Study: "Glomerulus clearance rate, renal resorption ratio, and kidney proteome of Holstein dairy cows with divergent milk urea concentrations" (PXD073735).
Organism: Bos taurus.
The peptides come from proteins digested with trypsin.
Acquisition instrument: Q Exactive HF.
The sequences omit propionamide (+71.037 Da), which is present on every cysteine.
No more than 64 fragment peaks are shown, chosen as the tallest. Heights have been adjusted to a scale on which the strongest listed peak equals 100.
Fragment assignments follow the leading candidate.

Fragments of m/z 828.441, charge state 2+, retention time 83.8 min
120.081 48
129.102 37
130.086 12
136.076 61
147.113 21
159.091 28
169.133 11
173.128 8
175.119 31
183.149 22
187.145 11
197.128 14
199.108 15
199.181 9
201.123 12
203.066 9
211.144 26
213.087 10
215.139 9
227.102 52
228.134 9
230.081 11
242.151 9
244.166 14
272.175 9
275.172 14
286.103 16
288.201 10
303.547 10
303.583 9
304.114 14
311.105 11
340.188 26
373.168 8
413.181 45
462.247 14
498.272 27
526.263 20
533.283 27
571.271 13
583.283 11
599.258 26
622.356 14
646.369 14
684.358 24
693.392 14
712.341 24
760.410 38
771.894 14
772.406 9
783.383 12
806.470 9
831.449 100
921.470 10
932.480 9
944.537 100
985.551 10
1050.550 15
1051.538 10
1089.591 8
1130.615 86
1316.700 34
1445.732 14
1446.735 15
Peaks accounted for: 175.119 y1 +R; 288.201 y2 +L; 462.247 y3 +C; 533.283 y4 +A; 646.369 y5 +I; 760.410 y6 +N; 831.449 y7 +A; 944.537 y8 +L; 1130.615 y9 +W; 1316.700 y10 +W; 1445.732 y11 +E; 771.894 y12 2+ +P; 211.144 b2 +IP; 340.188 b3 +E; 526.263 b4 +W; 712.341 b5 +W; 183.149 a2; 498.272 a4; 199.108 PE-CO internal; 227.102 PE internal; 228.134 NI internal; 373.168 WW internal; 413.181 PEW internal; 599.258 PEWW internal; 783.383 PEWWLA internal; 159.091 imm W; 1446.735 y11 13C
Candidate: IPEWWLANIACLR
Estimated probability: 0.99
Chemical formula: C78H118N20O18S
Theoretical neutral mass: 1654.8654 Da
Intensity explained: 61%
Bonds covered: 12 of 12
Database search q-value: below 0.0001
From protein: medium-chain acyl-CoA ligase (ACSM3, F1MES1)
Residues: 130-142
Protein's organism: Bos taurus
Measured neutral mass: 1654.867 Da